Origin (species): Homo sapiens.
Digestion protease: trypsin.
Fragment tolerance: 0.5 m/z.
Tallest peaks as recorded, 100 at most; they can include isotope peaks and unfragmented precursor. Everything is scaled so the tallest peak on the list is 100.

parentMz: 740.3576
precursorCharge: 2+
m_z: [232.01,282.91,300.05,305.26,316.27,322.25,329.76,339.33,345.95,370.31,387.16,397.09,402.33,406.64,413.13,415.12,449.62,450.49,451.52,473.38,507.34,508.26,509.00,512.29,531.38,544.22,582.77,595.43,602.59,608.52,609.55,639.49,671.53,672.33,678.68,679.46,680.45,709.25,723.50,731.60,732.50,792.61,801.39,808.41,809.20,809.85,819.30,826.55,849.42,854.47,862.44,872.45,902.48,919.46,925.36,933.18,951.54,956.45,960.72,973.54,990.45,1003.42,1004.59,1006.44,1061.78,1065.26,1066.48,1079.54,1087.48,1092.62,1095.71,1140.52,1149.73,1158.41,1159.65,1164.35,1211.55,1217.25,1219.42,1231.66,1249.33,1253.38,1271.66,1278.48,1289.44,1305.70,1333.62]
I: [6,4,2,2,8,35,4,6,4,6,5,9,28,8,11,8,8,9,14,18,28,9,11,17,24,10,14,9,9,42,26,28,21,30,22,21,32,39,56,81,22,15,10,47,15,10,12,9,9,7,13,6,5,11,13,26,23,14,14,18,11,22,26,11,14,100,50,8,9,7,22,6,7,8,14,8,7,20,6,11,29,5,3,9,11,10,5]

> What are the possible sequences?
- SDLVNE(me)EATGQFR	90%

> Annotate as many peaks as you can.
- y2+ +FR, 322.25
- y4+ +GQ, 507.34
- y5+ +T, 608.52
- y6+ +A, 679.46
- y7+ +E, 808.41
- y8+ +E(me), 951.54
- y11++ +LVN, 639.49
- b3+ +SDL, 316.27
- b6+ +VNE(me), 672.33
- b7+ +E, 801.39
- b8+ +A, 872.45
- b9+ +T, 973.54
- b12+ +GQF, 1305.70
- y2-NH3+, 305.26
- b5-NH3+, 512.29
- b8-H2O+, 854.47
- b9-NH3+, 956.45
- b11-H2O+, 1140.52
- a4+, 387.16
- parent-H2O++, 731.60
- y4+ isotope, 508.26

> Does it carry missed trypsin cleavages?
None present.